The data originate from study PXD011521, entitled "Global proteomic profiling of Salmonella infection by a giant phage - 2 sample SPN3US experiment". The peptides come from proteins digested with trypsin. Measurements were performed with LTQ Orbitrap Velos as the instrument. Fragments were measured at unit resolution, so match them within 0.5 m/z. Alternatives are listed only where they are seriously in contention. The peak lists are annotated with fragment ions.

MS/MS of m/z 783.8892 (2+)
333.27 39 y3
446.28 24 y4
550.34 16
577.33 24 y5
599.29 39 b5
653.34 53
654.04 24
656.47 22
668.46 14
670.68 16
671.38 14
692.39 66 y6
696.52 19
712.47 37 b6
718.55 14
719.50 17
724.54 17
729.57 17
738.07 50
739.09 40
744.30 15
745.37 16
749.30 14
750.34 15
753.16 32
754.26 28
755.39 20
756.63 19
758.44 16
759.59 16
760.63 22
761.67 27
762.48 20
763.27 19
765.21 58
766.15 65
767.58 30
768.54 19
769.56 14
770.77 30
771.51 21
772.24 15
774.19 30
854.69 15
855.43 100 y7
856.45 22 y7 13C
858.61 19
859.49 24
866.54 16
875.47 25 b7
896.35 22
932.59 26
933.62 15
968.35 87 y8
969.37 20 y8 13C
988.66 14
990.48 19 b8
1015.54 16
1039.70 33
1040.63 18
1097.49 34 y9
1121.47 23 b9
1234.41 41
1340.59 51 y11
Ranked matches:
1) IIDQELYDMLSAR, probability 99%
Calculated monoisotopic mass: 1565.7759 Da
Bonds covered: 8 of 12
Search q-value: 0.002
Precursor neutral mass: 1565.764 Da